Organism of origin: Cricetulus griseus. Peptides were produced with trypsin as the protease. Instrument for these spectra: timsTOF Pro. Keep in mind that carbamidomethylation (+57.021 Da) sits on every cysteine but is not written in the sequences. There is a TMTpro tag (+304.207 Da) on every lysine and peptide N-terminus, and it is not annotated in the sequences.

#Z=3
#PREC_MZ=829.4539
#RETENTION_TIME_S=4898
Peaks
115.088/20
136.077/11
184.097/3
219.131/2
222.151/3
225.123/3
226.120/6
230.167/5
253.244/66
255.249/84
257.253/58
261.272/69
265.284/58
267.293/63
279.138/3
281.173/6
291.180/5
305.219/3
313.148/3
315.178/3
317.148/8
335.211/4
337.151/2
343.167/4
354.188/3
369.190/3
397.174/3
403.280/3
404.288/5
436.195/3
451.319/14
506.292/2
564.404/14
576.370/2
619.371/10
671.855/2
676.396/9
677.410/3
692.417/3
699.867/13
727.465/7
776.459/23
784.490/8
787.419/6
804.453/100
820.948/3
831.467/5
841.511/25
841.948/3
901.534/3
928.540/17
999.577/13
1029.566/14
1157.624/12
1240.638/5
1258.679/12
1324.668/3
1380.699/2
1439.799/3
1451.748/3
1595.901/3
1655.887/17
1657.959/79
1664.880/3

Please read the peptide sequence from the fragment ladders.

With a charge of 3+, the precursor at m/z 829.4539 amounts to 2485.340 Da as a neutral molecule.

y-ion series, C-terminus onward, starting at 19.018 (water plus a proton):
y1 451.319: +432.301 = K(+304.21)
y2 564.404: +113.085 = L/I
y3 727.465: +163.061 = Y
y4 784.490: +57.025 = G
y5 841.511: +57.021 = G
y6 928.540: +87.029 = S
y7 999.577: +71.037 = A
How far from the last y ion to MH+? 1486.77 = an unassigned stretch

Beginning at a proton (1.007), read the b ions from the N-terminus:
b1 404.288: +403.281 = V with the terminal +304.21
b3 619.371: +215.083 = possibly N + T, or Q + S
b4 676.396: +57.025 = G
b5 804.453: +128.057 = Q
b7 1029.566: +225.113 = possibly P + Q
b8 1157.624: +128.058 = Q
b9 1258.679: +101.055 = T

From b 1258.679, y 999.577 and the neutral mass: 229.10 = possibly Q + T

These singly charged ions give only part of the sequence: V{215.083}GQ{225.113}QT{229.10}ASGGYLK. L is written for L/I.

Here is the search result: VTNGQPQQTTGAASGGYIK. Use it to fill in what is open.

The gap of 215.083 is TN, calculated 215.091.
The gap of 225.113 is PQ, calculated 225.111.
The gap of 229.10 is TGA, calculated 229.106.
Calculated mass 2485.342 Da; observed 2485.340 Da.

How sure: 0.99
Explained peaks: {"136.077": "imm. Y", "404.288": "b1", "451.319": "y1", "564.404": "y2", "619.371": "b3", "676.396": "b4", "727.465": "y3", "776.459": "a5", "784.490": "y4", "787.419": "b5-NH3", "804.453": "b5", "841.511": "y5", "841.948": "y14^2", "928.540": "y6", "999.577": "y7", "1029.566": "b7", "1157.624": "b8", "1258.679": "b9", "1439.799": "y12-H2O", "1664.880": "y14-H2O"}